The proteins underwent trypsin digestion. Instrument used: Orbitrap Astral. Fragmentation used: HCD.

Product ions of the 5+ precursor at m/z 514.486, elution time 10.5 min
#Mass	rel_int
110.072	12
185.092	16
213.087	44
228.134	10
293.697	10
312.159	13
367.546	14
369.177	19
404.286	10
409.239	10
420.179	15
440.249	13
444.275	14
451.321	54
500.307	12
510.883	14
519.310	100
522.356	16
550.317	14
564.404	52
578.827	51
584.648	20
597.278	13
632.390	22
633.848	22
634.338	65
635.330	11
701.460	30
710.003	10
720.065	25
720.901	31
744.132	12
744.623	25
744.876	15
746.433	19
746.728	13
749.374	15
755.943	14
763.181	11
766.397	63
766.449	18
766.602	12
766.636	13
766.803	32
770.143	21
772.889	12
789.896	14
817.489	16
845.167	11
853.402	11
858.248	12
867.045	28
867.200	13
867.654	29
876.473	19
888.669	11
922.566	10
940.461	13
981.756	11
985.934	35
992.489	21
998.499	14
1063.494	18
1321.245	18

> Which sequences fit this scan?
[TMTpro]-VDINAPDVGVQGPDWHLK[TMTpro]
Match probability: 0.99

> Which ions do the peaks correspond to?
110.072	imm. H
185.092	internal PD-CO
213.087	internal PD
228.134	internal IN
369.177	internal PDVG
404.286	b1
444.275	y4(2+)
451.321	y1
510.883	p-H2O(5+)
519.310	b2
550.317	y6(2+)
564.404	y2
578.827	y7(2+)
584.648	y13(3+)
632.390	b3
633.848	y8-H2O(2+)
634.338	y8-NH3(2+)
701.460	y3
720.901	y10(2+)
746.433	b4
817.489	b5
876.473	y13(2+)

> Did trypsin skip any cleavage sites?
The peptide contains none.

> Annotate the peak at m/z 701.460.
What appears at m/z 701.460 is y3, namely the last 3 residues (HLK), charge 1+.